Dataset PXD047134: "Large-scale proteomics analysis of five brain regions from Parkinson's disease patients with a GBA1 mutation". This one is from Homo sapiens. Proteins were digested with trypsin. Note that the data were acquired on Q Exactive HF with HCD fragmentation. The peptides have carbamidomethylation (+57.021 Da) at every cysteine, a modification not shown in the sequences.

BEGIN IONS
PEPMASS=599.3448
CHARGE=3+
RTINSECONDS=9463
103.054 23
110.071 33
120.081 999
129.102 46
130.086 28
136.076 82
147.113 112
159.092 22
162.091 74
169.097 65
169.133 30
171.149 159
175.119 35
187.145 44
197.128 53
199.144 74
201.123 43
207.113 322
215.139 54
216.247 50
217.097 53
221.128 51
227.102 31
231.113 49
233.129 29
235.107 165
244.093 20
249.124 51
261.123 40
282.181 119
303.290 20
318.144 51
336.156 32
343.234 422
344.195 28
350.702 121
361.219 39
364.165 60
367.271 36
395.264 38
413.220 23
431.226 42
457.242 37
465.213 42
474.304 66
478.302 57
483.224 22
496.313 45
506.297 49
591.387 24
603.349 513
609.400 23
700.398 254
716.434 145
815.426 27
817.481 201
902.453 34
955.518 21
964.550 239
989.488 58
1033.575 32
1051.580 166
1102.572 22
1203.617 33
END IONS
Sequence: VVPALITLSSDPEISVR (99%)
Elemental formula: C80H138N20O26
From protein: Isoform 2 of RAB11-binding protein RELCH (RELCH, Q9P260-2)
Species: Homo sapiens
Observed mass: 1795.013 Da
Explained peaks: 171.15 a2 | 175.12 y1 | 199.14 b2 | 282.18 internal PAL | 344.20 y3-NH3 | 350.70 y6 2+ | 361.22 y3 | 395.26 internal PALI | 474.30 y4 | 496.31 internal PALIT | 603.35 y5 | 609.40 internal PALITL | 700.40 y6 | 815.43 y7 | 902.45 y8 | 989.49 y9 | 1102.57 y10 | 1203.62 y11
Probable second peptide in the scan: FSFTLPYPVK (2+), giving 147.11 y1 | 235.11 b2 | 343.23 y3 | 483.22 b4 | 506.30 y4 | 716.43 y6 | 817.48 y7 | 964.55 y8 | 1051.58 y9